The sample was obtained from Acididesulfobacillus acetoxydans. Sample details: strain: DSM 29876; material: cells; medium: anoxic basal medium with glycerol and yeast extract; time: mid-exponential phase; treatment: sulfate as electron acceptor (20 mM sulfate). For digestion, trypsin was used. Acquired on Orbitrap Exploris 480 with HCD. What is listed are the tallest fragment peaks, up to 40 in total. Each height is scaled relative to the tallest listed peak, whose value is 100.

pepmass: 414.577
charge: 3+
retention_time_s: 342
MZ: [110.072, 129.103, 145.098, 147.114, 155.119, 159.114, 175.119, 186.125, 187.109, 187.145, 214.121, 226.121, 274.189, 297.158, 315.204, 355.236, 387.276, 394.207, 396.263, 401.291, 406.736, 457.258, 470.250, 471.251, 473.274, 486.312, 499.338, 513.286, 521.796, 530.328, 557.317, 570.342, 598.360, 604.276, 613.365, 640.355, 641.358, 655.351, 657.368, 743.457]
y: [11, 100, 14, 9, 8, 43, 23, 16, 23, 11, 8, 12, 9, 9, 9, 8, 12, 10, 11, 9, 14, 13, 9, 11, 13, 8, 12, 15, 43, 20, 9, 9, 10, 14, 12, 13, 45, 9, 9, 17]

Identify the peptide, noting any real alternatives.
KAPW[+15.9949]NNKLVR
Estimated probability: 0.90

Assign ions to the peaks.
y1 175.119, y2 274.189, y3 387.276, y5++ 315.204, y6 743.457, y7++ 473.274, y8++ 521.796, y9++ 557.317, y8-NH3++ 513.286

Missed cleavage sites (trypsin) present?
2 (after K1 and K7).

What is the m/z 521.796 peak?
m/z 521.796, ion y8++, the last 8 residues (PWNNKLVR), charge 2+.

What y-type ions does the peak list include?
y1, y2, y3, y5, y6, y7, y8 and y9.

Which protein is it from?
Heme-binding protein A (DEACI_2838, A0A8S0Y3K4), residues 324 to 333.